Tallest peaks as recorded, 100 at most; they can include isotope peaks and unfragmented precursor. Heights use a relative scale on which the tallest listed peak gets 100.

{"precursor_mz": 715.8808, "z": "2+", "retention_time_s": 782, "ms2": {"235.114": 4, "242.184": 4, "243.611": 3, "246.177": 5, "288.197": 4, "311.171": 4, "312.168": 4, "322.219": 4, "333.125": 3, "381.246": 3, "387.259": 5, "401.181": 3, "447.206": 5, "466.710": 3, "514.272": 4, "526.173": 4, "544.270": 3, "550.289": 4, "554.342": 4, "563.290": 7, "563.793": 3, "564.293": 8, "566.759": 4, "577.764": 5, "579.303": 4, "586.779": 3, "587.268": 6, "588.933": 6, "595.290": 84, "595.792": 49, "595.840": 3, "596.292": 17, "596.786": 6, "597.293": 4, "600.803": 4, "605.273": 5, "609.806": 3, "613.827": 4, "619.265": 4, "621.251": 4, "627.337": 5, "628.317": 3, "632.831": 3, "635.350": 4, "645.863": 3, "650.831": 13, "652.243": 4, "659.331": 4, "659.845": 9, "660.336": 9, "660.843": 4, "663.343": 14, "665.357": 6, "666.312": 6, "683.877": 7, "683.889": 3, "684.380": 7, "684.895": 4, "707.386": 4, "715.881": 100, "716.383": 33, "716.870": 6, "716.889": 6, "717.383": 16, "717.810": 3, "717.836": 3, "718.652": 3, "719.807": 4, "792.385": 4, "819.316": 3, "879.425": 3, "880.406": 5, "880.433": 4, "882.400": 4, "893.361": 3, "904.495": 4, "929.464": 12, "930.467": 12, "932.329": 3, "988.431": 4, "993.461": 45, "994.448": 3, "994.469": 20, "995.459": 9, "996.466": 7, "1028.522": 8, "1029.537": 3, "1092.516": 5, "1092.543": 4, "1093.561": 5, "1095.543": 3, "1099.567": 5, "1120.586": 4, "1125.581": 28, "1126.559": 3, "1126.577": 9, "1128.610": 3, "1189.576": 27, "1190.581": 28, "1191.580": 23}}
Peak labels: 288.197 [y2+]; 663.343 [y5+]; 792.385 [y6+]; 879.425 [y7+]; 993.461 [y8+]; 1092.543 [y9+]; 1189.576 [y10+]; 595.290 [y10++]; 659.331 [y11++]; 242.184 [b2+]; 929.464 [y8-CH4SO+]; 1028.522 [y9-CH4SO+]; 1125.581 [y10-CH4SO+]; 586.779 [y10-NH3++]; 627.337 [y11-CH4SO++]; 650.831 [y11-NH3++]; 880.433 [b8-NH3+]; 563.290 [b10-H2O++]; 683.877 [precursor-CH4SO++]; 715.881 [precursor++]; 311.171 [int PVN]; 563.793 [b10-H2O++ isotope]; 595.792 [y10++ isotope]; 596.292 [y10++ 2nd isotope]; 684.380 [precursor-CH4SO++ isotope]; 716.383 [precursor++ isotope]; 716.889 [precursor++ 2nd isotope]; 930.467 [y8-CH4SO+ isotope]; 994.469 [y8+ isotope]; 1126.577 [y10-CH4SO+ isotope]; 1190.581 [y10+ isotope]; 1191.580 [y10+ 2nd isotope]
Putative IDs:
* LKPVNSEEM[Oxidation]VLR [99%]
Monoisotopic mass: 1429.7599 Da
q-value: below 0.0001
Neutral mass: 1429.747 Da
Stretches of unproven order: E8-V10, L11-R12

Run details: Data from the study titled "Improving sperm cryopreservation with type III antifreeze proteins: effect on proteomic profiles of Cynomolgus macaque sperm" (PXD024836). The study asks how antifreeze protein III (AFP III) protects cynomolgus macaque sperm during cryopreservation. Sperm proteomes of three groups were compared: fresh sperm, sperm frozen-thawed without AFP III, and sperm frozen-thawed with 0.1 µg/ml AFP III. Sample conditions: organism: Macaca fascicularis; material: sperm. Proteolysis was carried out with trypsin. Spectra were acquired on timsTOF Pro.